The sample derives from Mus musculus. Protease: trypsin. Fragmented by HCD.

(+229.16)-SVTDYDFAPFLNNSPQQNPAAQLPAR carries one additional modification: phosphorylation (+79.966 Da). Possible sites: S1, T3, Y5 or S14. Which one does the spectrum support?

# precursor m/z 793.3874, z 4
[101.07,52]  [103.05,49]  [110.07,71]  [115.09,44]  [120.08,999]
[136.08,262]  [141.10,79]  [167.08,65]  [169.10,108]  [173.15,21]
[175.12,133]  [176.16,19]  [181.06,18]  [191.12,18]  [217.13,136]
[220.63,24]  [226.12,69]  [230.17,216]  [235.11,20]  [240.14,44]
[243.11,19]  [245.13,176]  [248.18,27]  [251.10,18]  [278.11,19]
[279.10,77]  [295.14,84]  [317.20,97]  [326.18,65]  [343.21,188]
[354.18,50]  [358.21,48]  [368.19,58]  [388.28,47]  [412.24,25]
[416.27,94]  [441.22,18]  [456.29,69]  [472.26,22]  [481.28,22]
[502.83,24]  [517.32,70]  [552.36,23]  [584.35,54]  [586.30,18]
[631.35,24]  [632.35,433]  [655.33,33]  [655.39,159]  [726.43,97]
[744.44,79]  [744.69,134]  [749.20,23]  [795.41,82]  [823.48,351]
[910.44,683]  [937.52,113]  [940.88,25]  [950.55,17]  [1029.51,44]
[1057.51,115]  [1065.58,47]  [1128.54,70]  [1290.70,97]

S14 bears the modification, and the peptide is (+229.16)-SVTDYDFAPFLNNS(+79.97)PQQNPAAQLPAR. b(5) at 795.41, b(6) at 910.44 and b(7) at 1057.51 will fit S14 but will not fit Y5. Placement on S14 fits b(4) at 632.35, b(6) at 910.44 and b(7) at 1057.51; placement on T3 does not. The evidence from b(4) at 632.35, b(6) at 910.44 and b(7) at 1057.51 fits S14 and not S1.

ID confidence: 99%
Labelled peaks:
y(1): 175.12
y(3): 343.21
y(4): 456.29
y(5): 584.35
y(6): 655.39
y(7): 726.43
y(8): 823.48
y(8)^2: 412.24
y(9): 937.52
y(10): 1065.58
y(12): 1290.70
b(1): 317.20
b(2): 416.27
b(3): 517.32
b(4): 632.35
b(5): 795.41
b(6): 910.44
b(7): 1057.51
b(8): 1128.54
y(3)-17: 326.18
a(2): 388.28
a(7): 1029.51
int. AP-28: 141.10
int. AP: 169.10
int. PF-28: 217.13
int. PQ: 226.12
int. PAA: 240.14
int. QN: 243.11
int. PF: 245.13
int. DY-28: 251.10
int. DY: 279.10
int. PQQ: 354.18
int. PFL: 358.21
int. PAAQ: 368.19
int. PFLN: 472.26
int. PAAQL: 481.28
int. PFLNN: 586.30
immonium Q: 101.07
immonium F: 120.08
immonium Y: 136.08
cleaved tag: 230.17